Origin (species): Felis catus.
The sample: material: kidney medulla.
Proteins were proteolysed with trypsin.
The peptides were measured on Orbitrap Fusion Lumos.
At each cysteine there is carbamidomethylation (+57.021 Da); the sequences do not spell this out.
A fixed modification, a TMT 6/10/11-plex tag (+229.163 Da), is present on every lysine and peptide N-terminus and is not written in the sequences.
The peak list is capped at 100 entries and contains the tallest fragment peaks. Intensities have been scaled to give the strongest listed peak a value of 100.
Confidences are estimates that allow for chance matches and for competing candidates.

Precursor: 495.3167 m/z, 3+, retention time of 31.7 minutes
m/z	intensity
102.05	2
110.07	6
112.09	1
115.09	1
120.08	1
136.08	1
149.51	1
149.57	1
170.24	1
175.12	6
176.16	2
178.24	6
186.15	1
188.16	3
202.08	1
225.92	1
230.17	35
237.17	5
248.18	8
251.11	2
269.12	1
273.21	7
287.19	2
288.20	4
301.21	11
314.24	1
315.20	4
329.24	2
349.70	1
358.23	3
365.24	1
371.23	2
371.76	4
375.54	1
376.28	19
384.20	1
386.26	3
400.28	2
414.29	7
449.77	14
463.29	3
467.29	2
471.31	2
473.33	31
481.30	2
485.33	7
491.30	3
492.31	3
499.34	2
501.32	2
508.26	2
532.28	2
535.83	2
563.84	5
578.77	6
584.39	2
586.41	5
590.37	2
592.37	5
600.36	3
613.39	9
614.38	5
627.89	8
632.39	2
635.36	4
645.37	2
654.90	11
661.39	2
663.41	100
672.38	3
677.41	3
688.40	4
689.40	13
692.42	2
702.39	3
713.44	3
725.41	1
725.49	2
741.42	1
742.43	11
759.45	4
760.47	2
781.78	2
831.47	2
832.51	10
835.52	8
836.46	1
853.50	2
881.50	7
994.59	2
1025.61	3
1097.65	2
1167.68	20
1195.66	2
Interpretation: ALAQERLPK
Reliability: 99%
Next best: nothing close
Modifications: only the fixed ones
Chemical formula: C61[13C]8H120N16[15N]2O17
Precursor error: -0.4 ppm
Share of listed intensity explained: 36%
Protein's organism: Felis catus
Order not shown by the fragments: none
Fragment annotation:
- Imm-E, 102.05
- Imm-R-NH3, 112.09
- intact tag, 230.17
- y2²⁺, 237.17
- a1, 273.21
- b1, 301.21
- y4²⁺, 371.76
- y1, 376.28
- b2, 414.29
- b6²⁺, 449.77
- y2, 473.33
- b3, 485.33
- y6-H2O²⁺, 491.30
- y7²⁺, 535.83
- y3, 586.41
- y8²⁺, 592.37
- b4, 613.39
- b5-NH3, 725.41
- y4-NH3, 725.49
- b5, 742.43
- b6-NH3, 881.50
- b7-NH3, 994.59